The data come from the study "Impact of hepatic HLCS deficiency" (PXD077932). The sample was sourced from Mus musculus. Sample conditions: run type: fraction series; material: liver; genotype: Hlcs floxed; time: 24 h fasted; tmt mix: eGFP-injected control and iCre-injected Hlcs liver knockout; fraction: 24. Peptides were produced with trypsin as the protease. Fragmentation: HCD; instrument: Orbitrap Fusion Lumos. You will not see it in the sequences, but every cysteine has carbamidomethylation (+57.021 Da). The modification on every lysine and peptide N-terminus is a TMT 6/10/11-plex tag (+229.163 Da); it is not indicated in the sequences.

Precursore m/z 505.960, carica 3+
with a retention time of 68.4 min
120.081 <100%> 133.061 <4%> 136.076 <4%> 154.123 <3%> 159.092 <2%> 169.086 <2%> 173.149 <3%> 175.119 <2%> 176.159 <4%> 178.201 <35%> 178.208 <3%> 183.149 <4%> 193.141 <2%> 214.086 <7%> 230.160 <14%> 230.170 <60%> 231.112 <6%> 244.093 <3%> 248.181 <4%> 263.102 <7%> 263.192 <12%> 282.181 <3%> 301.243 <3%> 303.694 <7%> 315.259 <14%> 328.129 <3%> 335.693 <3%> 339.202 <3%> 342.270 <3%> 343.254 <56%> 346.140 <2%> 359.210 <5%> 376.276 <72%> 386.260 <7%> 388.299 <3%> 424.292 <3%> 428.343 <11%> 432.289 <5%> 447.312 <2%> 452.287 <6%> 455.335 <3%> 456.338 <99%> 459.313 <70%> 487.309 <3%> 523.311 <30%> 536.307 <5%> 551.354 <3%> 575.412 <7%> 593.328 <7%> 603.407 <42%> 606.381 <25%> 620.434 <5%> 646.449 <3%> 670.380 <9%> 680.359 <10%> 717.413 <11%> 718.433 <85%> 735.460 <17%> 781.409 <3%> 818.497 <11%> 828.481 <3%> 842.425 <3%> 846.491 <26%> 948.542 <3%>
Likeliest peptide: LLFDQFM(ox)K
Estimated probability: 0.99
PTMs: oxidation on M7
Monoisotopic mass: 1514.8573 Da
Bond coverage: 7 of 7
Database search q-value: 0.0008
From protein: Acyl-coenzyme A thioesterase THEM4 (Them4, Q3UUI3)
Position in protein: 50-57
Taxon: Mus musculus
Residues whose order the peaks leave open: none
Peak labels:
120.081 <100%>[imm. F] 133.061 <4%>[?] 136.076 <4%>[?] 154.123 <3%>[?] 159.092 <2%>[?] 169.086 <2%>[?] 173.149 <3%>[?] 175.119 <2%>[?] 176.159 <4%>[?] 178.201 <35%>[?] 178.208 <3%>[?] 183.149 <4%>[?] 193.141 <2%>[?] 214.086 <7%>[?] 230.160 <14%>[?] 230.170 <60%>[cleaved tag] 231.112 <6%>[?] 244.093 <3%>[internal-DQ] 248.181 <4%>[?] 263.102 <7%>[internal-FD] 263.192 <12%>[?] 282.181 <3%>[?] 301.243 <3%>[?] 303.694 <7%>[y(3)-CH4SO^2] 315.259 <14%>[a(1)] 328.129 <3%>[?] 335.693 <3%>[y(3)^2] 339.202 <3%>[?] 342.270 <3%>[?] 343.254 <56%>[b(1)] 346.140 <2%>[?] 359.210 <5%>[?] 376.276 <72%>[y(1)] 386.260 <7%>[?] 388.299 <3%>[?] 424.292 <3%>[?] 428.343 <11%>[a(2)] 432.289 <5%>[?] 447.312 <2%>[?] 452.287 <6%>[?] 455.335 <3%>[?] 456.338 <99%>[b(2)] 459.313 <70%>[y(2)-CH4SO] 487.309 <3%>[?] 523.311 <30%>[y(2)] 536.307 <5%>[?] 551.354 <3%>[?] 575.412 <7%>[a(3)] 593.328 <7%>[?] 603.407 <42%>[b(3)] 606.381 <25%>[y(3)-CH4SO] 620.434 <5%>[?] 646.449 <3%>[?] 670.380 <9%>[y(3)] 680.359 <10%>[?] 717.413 <11%>[?] 718.433 <85%>[b(4)] 735.460 <17%>[?] 781.409 <3%>[y(4)-NH3] 818.497 <11%>[a(5)] 828.481 <3%>[b(5)-H2O] 842.425 <3%>[?] 846.491 <26%>[b(5)] 948.542 <3%>[?]